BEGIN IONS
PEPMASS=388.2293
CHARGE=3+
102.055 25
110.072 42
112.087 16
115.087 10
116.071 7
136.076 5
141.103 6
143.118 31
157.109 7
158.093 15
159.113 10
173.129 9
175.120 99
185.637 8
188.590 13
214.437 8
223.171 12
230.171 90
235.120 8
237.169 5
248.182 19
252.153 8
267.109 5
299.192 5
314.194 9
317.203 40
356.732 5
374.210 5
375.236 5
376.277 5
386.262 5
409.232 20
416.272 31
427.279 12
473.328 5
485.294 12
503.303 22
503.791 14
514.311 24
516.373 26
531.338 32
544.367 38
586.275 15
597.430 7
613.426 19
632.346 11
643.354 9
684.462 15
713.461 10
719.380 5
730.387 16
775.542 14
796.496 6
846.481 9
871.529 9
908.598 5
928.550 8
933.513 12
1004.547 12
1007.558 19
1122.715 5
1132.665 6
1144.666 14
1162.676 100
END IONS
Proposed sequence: (+229.16)-SVSESLRR
Confidence: 0.99
PTMs: a TMT 6/10/11-plex tag on the N-terminus
Chemical formula: C45[13C]4H88N15[15N]O16
Calculated mass: 1161.6669 Da
Mass error: -0.7 ppm
Intensity explained: 54%
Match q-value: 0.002
Protein: Nipped-B-like protein (NIPBL, Q6KC79)
Organism: Homo sapiens
Precursor neutral mass: 1161.666 Da
Order not shown by the fragments: L6-R7
What each peak is:
175.120 → y1
531.338 → y4
374.210 → y6 2+
846.481 → y7
317.203 → b1
416.272 → b2
503.303 → b3
632.346 → b4
719.380 → b5
157.109 → y1-H2O
158.093 → y1-NH3
314.194 → y2-NH3
427.279 → y3-NH3
514.311 → y4-NH3
643.354 → y5-NH3
730.387 → y6-NH3
485.294 → b3-H2O
1162.676 → precursor
102.055 → immonium E
112.087 → immonium R-NH3
230.171 → intact tag

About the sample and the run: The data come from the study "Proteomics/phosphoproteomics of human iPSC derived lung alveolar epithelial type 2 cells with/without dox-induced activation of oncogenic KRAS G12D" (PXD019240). Organism(s): Homo sapiens. The digesting enzyme was trypsin. Data were collected on Q Exactive HF-X. Processing: isotope clusters collapsed and converted to charge 1; other peaks left as measured.